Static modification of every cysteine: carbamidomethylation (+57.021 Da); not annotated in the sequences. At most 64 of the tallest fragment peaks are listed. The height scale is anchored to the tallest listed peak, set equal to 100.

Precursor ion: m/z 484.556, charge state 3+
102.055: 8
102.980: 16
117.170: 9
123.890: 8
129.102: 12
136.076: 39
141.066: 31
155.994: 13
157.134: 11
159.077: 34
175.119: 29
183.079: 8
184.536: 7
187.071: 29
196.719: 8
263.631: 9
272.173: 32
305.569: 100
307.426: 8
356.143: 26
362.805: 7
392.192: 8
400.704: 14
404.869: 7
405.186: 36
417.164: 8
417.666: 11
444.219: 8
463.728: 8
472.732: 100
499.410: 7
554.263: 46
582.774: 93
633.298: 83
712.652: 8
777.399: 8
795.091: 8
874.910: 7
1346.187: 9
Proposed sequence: GETGYGSP[+15.9949]GRP[+15.9949]GER (prob. 70%)
Fragment matches: 102.055 immonium E; 136.076 immonium Y; 159.077 a2; 175.119 y1; 187.071 b2; 392.192 y7-NH3²⁺; 400.704 y7²⁺; 444.219 y8²⁺; 463.728 y9-H2O²⁺; 472.732 y9²⁺; 554.263 y10²⁺; 582.774 y11²⁺; 633.298 y12²⁺

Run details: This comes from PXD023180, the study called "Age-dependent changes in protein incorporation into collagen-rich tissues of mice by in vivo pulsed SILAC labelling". Sample organism: Mus musculus. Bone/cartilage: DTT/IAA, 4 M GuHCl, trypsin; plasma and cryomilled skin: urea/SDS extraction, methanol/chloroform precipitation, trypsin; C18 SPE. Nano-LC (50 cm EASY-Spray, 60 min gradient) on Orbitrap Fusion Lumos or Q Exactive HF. The sample: treatment: pulsed SILAC heavy lysine diet. The digesting enzyme was trypsin. Fragmented by HCD.